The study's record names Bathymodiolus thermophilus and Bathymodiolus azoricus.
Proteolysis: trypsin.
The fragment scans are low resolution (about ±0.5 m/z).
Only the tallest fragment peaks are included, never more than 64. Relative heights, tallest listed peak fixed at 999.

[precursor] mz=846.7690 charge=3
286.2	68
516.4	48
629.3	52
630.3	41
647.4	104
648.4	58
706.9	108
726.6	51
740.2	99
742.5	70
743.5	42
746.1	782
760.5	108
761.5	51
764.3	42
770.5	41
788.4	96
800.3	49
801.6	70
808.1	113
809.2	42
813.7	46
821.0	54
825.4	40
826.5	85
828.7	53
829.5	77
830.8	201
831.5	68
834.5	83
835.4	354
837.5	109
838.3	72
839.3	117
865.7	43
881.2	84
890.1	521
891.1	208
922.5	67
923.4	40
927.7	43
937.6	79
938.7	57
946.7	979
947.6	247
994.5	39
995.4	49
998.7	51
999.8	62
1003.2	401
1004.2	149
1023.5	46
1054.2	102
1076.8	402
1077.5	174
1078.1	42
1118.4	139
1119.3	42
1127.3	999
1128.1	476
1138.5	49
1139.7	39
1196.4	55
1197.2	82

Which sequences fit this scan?
VWTFIITPEANKDTGTNMTASLK
Reliability: 0.99
Next best: n/a

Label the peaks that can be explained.
286.2: b2
516.4: b4-18
629.3: b5-18
647.4: b5
648.4: b5+i
726.6: y14^2
742.5: b6-18
743.5: b6-18+i
760.5: b6
761.5: b6+i
764.3: y7
837.5: b15^2
839.3: y16^2
881.2: y17-18^2
890.1: y17^2
922.5: y9
923.4: y9+i
946.7: y18^2
1003.2: y19^2
1023.5: y10
1076.8: y20^2
1127.3: y21^2
1138.5: y11
1139.7: y11+i

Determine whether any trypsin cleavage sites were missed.
1 (after K12).

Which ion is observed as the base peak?
It is y21^2 at m/z 1127.3: the last 21 residues (TFIITPEANKDTGTNMTASLK), charge 2+.

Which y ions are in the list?
y7, y9, y10, y11, y14, y16, y17, y18, y19, y20 and y21.

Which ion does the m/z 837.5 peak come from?
m/z 837.5: b15^2, the first 15 residues (VWTFIITPEANKDTG), charge 2+.